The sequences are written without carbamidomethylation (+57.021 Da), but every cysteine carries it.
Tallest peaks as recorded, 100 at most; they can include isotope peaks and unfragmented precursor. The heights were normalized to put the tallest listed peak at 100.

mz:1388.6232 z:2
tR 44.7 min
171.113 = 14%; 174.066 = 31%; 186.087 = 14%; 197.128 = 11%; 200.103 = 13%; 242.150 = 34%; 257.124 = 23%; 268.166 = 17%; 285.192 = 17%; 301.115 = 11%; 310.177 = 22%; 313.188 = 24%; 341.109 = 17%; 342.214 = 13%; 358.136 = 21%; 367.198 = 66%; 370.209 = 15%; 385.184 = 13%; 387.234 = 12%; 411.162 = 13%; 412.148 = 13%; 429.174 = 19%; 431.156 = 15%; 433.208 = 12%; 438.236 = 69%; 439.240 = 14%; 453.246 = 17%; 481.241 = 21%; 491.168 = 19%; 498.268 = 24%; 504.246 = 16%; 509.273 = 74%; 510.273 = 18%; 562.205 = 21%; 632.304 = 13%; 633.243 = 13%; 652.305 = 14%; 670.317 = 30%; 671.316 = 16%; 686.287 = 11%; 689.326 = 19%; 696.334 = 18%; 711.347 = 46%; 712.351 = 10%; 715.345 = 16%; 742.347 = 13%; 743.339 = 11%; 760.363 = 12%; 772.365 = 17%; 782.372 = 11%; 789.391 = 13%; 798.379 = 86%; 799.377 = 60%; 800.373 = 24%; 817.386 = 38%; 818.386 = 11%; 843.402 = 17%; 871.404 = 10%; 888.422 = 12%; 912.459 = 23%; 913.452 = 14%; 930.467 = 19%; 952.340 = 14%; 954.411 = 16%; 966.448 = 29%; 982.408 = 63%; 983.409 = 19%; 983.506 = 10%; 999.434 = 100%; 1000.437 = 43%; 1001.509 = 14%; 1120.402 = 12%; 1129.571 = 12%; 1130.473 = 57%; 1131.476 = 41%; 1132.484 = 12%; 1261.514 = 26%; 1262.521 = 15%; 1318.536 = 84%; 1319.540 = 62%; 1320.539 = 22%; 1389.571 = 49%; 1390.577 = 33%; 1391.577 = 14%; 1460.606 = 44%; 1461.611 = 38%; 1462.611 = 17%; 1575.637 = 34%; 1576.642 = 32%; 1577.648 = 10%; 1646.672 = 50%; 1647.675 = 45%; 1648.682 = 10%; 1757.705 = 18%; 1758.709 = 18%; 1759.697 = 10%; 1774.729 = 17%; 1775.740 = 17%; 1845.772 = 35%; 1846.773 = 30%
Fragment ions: 310.177 [y2], 367.198 [y3], 438.236 [y4], 509.273 [y5], 711.347 [y6], 798.379 [y7], 171.113 [b2], 242.150 [b3], 313.188 [b4], 370.209 [b5], 498.268 [b6], 670.317 [b8], 817.386 [b9], 930.467 [b10], 1001.509 [b11], 1129.571 [b12], 966.448 [y8-H2O], 481.241 [b6-NH3], 652.305 [b8-H2O], 912.459 [b10-H2O], 285.192 [a4], 342.214 [a5], 789.391 [a9], 200.103 [int(GAA)], 257.124 [int(AGQ)], 301.115 [int(QGD)], 358.136 [int(GQGD)], 433.208 [int(GDFL)], 439.240 [y4 M+1], 510.273 [y5 M+1], 671.316 [b8 M+1], 712.351 [y6 M+1], 799.377 [y7 M+1], 818.386 [b9 M+1]
Candidate sequences:
1. LGAAGQGDFLAQADAAGM(ox)MWSW(ox)AAGYK: tentative, 45%
2. LGAAGQGDFLAQADAAGMM(ox)WSW(ox)AAGYK: speculative, 30%
3. LGAAGQGDFLAQADAAGM(ox)M(ox)WSWAAGYK: speculative, 25%
Organism: Flavobacterium johnsoniae
Precursor neutral mass: 2775.232 Da

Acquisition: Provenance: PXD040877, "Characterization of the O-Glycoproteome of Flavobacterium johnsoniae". The specimen is from Flavobacterium johnsoniae UW101. Recorded for this sample: strain: UW101; extract: SDS-PAGE gel bands, trypsin digest. Proteolytic enzyme: trypsin. Mass spectrometer: Orbitrap Fusion Lumos.